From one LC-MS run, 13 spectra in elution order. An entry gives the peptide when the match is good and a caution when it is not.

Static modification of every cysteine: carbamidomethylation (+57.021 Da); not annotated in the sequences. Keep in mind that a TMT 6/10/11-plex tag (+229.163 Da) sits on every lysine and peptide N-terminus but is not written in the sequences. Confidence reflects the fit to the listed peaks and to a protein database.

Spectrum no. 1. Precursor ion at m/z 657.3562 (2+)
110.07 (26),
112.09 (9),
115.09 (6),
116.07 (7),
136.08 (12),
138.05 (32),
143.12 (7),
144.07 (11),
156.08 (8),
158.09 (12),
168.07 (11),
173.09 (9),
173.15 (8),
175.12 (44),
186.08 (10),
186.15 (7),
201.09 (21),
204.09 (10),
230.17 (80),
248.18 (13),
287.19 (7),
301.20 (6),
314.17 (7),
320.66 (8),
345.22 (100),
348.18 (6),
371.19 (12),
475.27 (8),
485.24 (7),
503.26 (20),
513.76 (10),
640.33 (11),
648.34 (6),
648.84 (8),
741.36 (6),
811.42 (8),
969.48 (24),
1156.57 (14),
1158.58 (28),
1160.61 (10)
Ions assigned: 110.07 H immonium; 112.09 R-NH3 immonium; 158.09 y1-NH3; 175.12 y1; 230.17 cleaved tag; 287.19 b1; 345.22 y3; 371.19 b5²⁺; 475.27 a3; 485.24 b7²⁺; 503.26 b3; 513.76 b8²⁺; 640.33 b4; 648.34 prec-H2O²⁺; 648.84 prec-NH3²⁺; 741.36 b5; 969.48 b7
Candidate peptides:
1) GSEHTIDGIR | 0.99

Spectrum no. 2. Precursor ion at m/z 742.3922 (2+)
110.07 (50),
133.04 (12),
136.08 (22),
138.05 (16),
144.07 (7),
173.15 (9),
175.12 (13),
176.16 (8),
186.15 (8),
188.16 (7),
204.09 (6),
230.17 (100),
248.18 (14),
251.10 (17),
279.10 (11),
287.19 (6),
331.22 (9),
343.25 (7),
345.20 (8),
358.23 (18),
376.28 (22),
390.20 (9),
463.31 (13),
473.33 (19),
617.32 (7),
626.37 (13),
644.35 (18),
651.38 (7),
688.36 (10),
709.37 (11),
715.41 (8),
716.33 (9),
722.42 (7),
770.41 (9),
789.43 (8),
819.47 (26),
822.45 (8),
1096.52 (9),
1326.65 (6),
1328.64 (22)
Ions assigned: 133.04 C(cam) immonium; 136.08 Y immonium; 230.17 cleaved tag; 287.19 b1; 376.28 y1; 390.20 y4-NH3²⁺; 473.33 y2; 617.32 b4; 688.36 b5
Candidate peptides:
1) GCGIAYCPK | 0.99

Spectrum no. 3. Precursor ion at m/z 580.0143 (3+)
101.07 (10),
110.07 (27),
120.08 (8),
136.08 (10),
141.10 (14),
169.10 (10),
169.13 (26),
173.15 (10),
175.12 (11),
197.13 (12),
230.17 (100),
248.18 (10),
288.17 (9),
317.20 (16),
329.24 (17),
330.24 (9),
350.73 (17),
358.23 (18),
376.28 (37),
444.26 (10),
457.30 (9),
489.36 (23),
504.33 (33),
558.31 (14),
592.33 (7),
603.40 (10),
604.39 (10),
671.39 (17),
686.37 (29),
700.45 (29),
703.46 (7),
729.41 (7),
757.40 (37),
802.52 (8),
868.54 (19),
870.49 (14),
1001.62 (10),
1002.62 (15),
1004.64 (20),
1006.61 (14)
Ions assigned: 101.07 Q immonium; 230.17 cleaved tag; 329.24 b1; 350.73 y4²⁺; 376.28 y1; 444.26 b2; 504.33 y2; 558.31 b3; 603.40 y3; 686.37 b4; 700.45 y4; 729.41 a5; 757.40 b5; 868.54 y6; 870.49 b6
Candidate peptides:
1) VN(+0.98)NQALPAPVQK | 0.90
2) VNN(+0.98)QALPAPVQK | 0.05

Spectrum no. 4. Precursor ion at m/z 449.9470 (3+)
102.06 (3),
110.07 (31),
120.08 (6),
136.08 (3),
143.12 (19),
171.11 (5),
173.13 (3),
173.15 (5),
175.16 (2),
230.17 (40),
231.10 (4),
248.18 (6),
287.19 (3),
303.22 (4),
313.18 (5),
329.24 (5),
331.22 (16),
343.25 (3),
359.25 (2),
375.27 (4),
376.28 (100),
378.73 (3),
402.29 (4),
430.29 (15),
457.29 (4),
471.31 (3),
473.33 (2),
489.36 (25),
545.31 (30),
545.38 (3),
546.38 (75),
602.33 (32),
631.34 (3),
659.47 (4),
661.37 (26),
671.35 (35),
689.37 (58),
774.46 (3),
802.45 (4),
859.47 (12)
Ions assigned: 143.12 internal LG-CO; 171.11 internal LG; 230.17 cleaved tag; 303.22 a1; 331.22 b1; 359.25 y1-NH3; 376.28 y1; 402.29 a2; 430.29 b2; 489.36 y2; 545.31 b3; 546.38 y3; 602.33 b4; 659.47 y4; 661.37 a5; 671.35 b5-H2O; 689.37 b5; 774.46 a6; 802.45 b6; 859.47 b7
Candidate peptides:
1) TVDGSLGLK | 0.99

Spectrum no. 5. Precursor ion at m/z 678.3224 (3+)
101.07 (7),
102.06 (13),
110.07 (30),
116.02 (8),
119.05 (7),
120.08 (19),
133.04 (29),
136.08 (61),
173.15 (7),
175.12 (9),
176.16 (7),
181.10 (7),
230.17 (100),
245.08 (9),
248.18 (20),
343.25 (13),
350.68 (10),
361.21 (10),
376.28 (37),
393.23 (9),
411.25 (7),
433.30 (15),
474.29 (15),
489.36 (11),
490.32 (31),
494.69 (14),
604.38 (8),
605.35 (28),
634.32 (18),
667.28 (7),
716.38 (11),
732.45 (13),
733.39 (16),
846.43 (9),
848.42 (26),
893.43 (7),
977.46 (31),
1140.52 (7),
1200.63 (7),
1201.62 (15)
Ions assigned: 101.07 Q immonium; 102.06 E immonium; 133.04 C(cam) immonium; 136.08 Y immonium; 230.17 cleaved tag; 245.08 internal DE; 361.21 b1; 376.28 y1; 433.30 y2; 474.29 b2; 490.32 y3; 605.35 y4; 634.32 b3; 716.38 y5-NH3; 733.39 b4; 848.42 b5; 893.43 y6; 977.46 b6; 1140.52 b7
Candidate peptides:
1) MICVDEYCQN(+0.98)GGK | 0.90

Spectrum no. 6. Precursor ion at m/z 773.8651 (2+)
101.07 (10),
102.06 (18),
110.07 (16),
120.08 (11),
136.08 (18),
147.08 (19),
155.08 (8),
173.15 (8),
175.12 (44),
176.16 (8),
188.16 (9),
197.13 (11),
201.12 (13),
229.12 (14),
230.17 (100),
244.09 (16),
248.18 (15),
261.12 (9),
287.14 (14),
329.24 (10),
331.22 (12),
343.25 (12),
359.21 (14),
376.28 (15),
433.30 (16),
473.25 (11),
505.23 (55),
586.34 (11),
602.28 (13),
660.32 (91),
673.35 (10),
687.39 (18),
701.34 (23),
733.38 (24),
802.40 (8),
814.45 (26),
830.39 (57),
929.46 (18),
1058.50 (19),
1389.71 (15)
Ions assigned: 101.07 Q immonium; 102.06 E immonium; 147.08 y1; 230.17 cleaved tag; 244.09 y2-NH3; 261.12 y2; 505.23 b2; 602.28 b3; 673.35 a4; 701.34 b4; 802.40 a5; 830.39 b5; 929.46 b6; 1058.50 b7
Candidate peptides:
1) CDPVEVELDNQ | 0.99

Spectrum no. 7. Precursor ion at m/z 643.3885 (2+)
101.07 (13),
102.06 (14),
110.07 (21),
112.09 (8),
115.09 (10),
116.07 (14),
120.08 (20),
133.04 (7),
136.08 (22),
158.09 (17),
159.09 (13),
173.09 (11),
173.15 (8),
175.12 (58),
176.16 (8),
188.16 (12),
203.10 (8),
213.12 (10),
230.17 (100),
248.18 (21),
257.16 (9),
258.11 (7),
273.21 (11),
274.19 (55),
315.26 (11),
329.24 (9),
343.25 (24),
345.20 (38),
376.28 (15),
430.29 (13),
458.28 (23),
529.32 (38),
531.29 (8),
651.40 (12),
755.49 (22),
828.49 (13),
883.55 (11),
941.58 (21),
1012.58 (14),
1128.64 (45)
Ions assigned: 101.07 Q immonium; 102.06 E immonium; 112.09 R-NH3 immonium; 158.09 y1-NH3; 175.12 y1; 230.17 cleaved tag; 257.16 y2-NH3; 258.11 internal QE; 274.19 y2; 345.20 b1; 430.29 a2; 458.28 b2; 529.32 b3; 531.29 y4; 755.49 b5; 828.49 y7; 883.55 b6; 941.58 y8; 1012.58 b7
Candidate peptides:
1) DIALIQEVR | 0.99

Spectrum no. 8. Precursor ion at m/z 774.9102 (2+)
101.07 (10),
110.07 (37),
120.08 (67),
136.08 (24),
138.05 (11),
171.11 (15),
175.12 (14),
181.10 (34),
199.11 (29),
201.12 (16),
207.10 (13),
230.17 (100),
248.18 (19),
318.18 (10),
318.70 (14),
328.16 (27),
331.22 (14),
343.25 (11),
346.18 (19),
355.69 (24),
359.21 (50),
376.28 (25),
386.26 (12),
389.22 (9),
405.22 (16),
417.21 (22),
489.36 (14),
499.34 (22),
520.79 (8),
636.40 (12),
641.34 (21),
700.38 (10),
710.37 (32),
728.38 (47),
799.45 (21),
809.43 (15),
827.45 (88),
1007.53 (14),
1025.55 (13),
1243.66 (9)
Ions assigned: 101.07 Q immonium; 120.08 F immonium; 207.10 y2; 230.17 cleaved tag; 318.18 internal FAV; 328.16 internal PTF-H2O; 331.22 a1; 346.18 internal PTF; 359.21 b1; 417.21 internal PTFA; 641.34 b4; 700.38 a5; 710.37 b5-H2O; 728.38 b5; 799.45 a6; 809.43 b6-H2O; 827.45 b6; 1007.53 b8-H2O; 1025.55 b8; 1243.66 b10
Candidate peptides:
1) EPGQSVPTFAVTS | 0.99

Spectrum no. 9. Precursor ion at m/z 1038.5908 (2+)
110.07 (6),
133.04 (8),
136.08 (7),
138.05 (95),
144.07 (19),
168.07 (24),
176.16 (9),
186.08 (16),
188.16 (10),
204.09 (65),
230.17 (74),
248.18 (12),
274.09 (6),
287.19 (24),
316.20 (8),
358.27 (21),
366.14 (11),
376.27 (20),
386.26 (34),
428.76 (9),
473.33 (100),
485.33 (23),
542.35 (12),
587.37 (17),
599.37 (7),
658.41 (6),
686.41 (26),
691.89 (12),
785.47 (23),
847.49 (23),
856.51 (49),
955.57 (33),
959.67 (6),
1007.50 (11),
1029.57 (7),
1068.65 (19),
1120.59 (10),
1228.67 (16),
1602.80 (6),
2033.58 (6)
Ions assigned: 133.04 C(cam) immonium; 136.08 Y immonium; 230.17 cleaved tag; 287.19 b1; 358.27 a2; 376.27 y1; 386.26 b2; 473.33 y2; 485.33 b3; 542.35 b4; 587.37 y3; 599.37 b5; 686.41 b6; 785.47 b7; 847.49 y5; 856.51 b8; 955.57 b9; 1007.50 y6; 1029.57 prec-NH3²⁺; 1068.65 b10; 1120.59 y7; 1228.67 b11
Candidate peptides:
1) GVVGGSVAVLCPYNPK at M+1 | 0.99

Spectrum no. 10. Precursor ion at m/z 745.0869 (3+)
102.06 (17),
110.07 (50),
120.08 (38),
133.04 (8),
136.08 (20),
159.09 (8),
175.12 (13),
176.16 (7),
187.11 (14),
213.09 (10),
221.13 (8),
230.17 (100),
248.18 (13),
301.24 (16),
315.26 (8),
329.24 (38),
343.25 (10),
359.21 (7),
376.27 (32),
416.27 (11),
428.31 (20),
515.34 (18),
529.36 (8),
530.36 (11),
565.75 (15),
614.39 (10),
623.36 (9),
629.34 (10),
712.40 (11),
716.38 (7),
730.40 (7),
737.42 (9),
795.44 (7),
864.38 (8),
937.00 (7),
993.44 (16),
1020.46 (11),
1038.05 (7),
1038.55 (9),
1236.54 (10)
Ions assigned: 102.06 E immonium; 159.09 W immonium; 175.12 y1; 230.17 cleaved tag; 301.24 a1; 329.24 b1; 529.36 b3; 530.36 b3 iso1; 623.36 b7²⁺; 730.40 y10²⁺
Candidate peptides:
1) VTVEDKDLINTANWR at M+1 | 0.60
2) none of these | 0.40

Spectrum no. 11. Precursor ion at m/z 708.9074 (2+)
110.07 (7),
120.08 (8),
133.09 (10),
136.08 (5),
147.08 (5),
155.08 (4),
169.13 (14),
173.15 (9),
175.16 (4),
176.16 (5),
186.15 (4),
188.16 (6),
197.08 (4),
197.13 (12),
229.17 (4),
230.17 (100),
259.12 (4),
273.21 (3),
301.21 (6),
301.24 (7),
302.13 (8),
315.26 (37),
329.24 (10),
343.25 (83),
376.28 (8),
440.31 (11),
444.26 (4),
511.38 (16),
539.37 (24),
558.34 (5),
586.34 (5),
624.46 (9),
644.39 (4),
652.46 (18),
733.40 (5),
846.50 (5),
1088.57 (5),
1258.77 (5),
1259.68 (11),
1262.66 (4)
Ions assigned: 120.08 F immonium; 230.17 cleaved tag; 301.24 a1; 302.13 y3; 329.24 b1; 558.34 b7²⁺; 586.34 b3; 733.40 b4; 846.50 b5; 1088.57 y9
Candidate peptides:
1) VQEFLLRPGE | 0.65
2) none of these | 0.35

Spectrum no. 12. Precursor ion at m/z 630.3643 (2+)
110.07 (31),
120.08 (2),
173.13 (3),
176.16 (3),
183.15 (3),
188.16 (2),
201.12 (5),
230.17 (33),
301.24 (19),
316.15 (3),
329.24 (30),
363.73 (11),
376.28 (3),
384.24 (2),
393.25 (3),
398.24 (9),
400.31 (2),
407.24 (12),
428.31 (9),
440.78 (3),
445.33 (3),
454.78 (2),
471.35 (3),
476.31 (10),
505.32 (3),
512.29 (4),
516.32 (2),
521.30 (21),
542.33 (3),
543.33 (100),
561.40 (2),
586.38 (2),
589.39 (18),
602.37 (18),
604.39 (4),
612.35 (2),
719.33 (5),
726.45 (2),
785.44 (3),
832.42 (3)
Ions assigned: 110.07 H immonium; 120.08 F immonium; 201.12 y2-H2O; 230.17 cleaved tag; 301.24 a1; 316.15 y3-H2O; 329.24 b1; 363.73 b4²⁺; 398.24 b5-H2O²⁺; 407.24 b5²⁺; 454.78 b6-H2O²⁺; 476.31 b2; 512.29 b7-H2O²⁺; 521.30 b7²⁺; 561.40 a3; 589.39 b3; 726.45 b4
Candidate peptides:
1) VFLHSLDIS | 0.98

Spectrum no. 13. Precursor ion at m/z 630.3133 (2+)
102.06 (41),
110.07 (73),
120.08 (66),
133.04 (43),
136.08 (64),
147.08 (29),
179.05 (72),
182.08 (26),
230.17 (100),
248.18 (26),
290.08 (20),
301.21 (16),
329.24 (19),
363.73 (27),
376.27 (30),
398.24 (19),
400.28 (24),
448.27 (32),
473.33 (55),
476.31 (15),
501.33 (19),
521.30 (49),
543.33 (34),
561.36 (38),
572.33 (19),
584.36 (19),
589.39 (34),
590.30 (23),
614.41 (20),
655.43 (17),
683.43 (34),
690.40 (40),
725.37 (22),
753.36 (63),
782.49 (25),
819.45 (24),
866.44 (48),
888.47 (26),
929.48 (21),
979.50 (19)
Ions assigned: 102.06 E immonium; 120.08 F immonium; 133.04 C(cam) immonium; 136.08 Y immonium; 182.08 y1; 230.17 cleaved tag; 301.21 b1; 448.27 b2; 561.36 b3; 690.40 b4; 819.45 b5
Candidate peptides:
1) AFLEECVY | 0.98

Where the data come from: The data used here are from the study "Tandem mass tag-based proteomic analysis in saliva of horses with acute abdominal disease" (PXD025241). The biological material was derived from Equus caballus. Saliva collected by Salivette; acetone precipitation, DTT reduction, iodoacetamide alkylation, trypsin digestion, TMT 6-plex labelling with pooled internal standard; nano-LC (UltiMate 3000 RSLCnano) with Q Exactive Plus MS/MS. Conditions of this sample: material: saliva; mixed conditions: acute abdominal disease and healthy horses with pooled internal standard. Proteins were proteolysed with trypsin. Recorded on Q Exactive Plus.